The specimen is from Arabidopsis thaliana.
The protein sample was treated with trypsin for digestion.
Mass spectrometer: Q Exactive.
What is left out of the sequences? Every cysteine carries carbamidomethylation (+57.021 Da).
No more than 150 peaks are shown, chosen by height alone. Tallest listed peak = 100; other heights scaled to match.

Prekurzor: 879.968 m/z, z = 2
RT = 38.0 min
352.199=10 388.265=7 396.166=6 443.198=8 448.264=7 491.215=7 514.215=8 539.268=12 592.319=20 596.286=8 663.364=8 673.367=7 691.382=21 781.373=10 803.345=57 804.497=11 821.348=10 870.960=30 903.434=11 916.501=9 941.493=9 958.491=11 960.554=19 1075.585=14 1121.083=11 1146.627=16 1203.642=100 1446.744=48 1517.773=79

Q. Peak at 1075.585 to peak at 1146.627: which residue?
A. Difference 71.042, in line with alanine (A) (residue mass 71.037).

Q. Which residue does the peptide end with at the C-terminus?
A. K, that is, lysine.

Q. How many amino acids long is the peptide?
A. Peptide length = 18 residues.

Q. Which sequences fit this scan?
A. QIAGWGADGVIVGSAMVK
Posterior probability: 0.99
Other candidates: -

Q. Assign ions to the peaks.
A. 352.20 is b4-18, 448.26 is y4, 539.27 is b5-17, 592.32 is y6, 596.29 is b6-17, 673.37 is y7-18, 691.38 is y7, 781.37 is b8-18, 870.96 is precursor-18^2, 960.55 is y10, 1075.59 is y11, 1146.63 is y12, 1203.64 is y13, 1446.74 is y15, 1517.77 is y16

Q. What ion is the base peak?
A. mz=1203.642; ion=y13; description=the last 13 residues (GADGVIVGSAMVK), charge 1+